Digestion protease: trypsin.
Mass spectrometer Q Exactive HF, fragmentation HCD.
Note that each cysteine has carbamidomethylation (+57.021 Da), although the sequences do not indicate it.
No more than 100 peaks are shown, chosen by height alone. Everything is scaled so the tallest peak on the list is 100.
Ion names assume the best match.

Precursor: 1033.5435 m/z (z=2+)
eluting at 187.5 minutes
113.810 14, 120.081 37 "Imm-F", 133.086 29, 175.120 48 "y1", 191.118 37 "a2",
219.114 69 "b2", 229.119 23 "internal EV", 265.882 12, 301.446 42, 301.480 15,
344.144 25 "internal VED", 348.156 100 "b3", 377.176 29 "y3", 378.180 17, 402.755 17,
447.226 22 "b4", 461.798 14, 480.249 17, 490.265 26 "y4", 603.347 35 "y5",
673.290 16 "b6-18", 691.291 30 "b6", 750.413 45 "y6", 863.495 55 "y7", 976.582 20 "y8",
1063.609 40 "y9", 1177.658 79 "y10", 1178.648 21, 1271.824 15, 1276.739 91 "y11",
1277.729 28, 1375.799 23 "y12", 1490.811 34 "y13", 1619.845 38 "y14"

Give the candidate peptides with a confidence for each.
FAEVEDVVNSILFLLSDR
Probability correct: 0.99